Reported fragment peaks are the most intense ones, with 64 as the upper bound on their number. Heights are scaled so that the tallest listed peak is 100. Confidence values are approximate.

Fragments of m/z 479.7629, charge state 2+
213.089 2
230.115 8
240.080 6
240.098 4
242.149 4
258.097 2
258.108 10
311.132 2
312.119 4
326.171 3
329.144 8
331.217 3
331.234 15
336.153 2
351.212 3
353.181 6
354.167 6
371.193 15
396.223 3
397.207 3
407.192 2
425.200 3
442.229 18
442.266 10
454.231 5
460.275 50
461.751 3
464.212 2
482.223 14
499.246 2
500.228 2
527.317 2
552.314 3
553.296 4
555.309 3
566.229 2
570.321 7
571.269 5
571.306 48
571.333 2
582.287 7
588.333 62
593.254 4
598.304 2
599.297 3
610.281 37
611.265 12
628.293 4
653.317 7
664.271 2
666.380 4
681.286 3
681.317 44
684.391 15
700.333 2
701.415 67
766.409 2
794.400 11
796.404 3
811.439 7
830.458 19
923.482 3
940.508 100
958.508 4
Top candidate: QELQEAIK
How sure: 99%
Modifications: none
Elemental formula: C41H71N11O15
Monoisotopic mass: 957.5131 Da
Precursor mass error: -1.9 ppm
Explained intensity: 70%
Bond coverage: 5 of 7
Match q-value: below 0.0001
Protein: Alpha amylase catalytic region (Amuc_1812, B2UN19)
Organism: Akkermansia muciniphila
Precursor neutral mass: 957.511 Da
Order not shown by the fragments: A6-K8
Identified fragments: 331.23 (y(3)); 460.28 (y(4)); 588.33 (y(5)); 701.42 (y(6)); 351.21 (y(6)++); 830.46 (y(7)); 258.11 (b(2)); 371.19 (b(3)); 499.25 (b(4)); 628.29 (b(5)); 442.27 (y(4)-H2O); 570.32 (y(5)-H2O); 571.31 (y(5)-NH3); 684.39 (y(6)-NH3); 240.10 (b(2)-H2O); 353.18 (b(3)-H2O); 354.17 (b(3)-NH3); 482.22 (b(4)-NH3); 610.28 (b(5)-H2O); 611.27 (b(5)-NH3); 681.32 (b(6)-H2O); 794.40 (b(7)-H2O); 230.12 (a(2)); 242.15 (int(LQ)); 311.13 (int(QEA-H2O)); 329.14 (int(QEA)); 442.23 (int(LQEA))

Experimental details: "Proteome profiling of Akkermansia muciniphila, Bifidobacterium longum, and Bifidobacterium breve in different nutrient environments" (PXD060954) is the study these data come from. Biological source: Akkermansia muciniphila ATCC BAA-835. The sample: strain: ATCC BAA-835; treatment: monoculture; medium: BHI base medium; material: cell pellet; time: 24 h. Peptides were produced with trypsin as the protease. The instrument was timsTOF Pro.